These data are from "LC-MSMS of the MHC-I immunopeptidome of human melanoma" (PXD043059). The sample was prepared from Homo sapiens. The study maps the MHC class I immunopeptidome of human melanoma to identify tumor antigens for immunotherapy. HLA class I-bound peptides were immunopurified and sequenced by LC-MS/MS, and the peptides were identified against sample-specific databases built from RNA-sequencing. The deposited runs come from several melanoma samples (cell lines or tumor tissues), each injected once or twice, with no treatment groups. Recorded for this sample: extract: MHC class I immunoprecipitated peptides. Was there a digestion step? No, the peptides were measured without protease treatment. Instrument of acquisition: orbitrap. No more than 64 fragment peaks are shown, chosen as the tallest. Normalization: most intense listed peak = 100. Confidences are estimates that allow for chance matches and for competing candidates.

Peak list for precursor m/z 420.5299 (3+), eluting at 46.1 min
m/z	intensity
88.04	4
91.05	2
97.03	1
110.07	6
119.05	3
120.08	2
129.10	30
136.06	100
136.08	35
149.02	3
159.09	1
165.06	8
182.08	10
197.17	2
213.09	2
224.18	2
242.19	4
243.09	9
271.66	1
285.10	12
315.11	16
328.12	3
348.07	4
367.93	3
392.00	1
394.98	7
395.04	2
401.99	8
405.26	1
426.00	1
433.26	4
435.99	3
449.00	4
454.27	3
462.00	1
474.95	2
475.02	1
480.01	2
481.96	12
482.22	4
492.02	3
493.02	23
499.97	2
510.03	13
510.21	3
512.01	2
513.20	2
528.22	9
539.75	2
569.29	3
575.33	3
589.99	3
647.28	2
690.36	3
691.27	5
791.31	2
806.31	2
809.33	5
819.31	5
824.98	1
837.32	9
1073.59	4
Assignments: 88.04 = imm(D) | 136.08 = imm(Y) | 182.08 = y1 | 224.18 = b2-18 | 242.19 = b2 | 454.27 = b4 | 510.21 = y4-18 | 528.22 = y4 | 539.75 = b9^2+ | 569.29 = b5 | 806.31 = y6
Putative peptide: KLPDDYRCSY [confident, 99%]
Modifications: none
Elemental formula: C55H82N14O18S
Theoretical neutral mass: 1258.5652 Da
Error: +2.1 ppm
Share of listed intensity explained: 18%
Protein match: F-box only protein 3 (FBXO3, Q9UK99)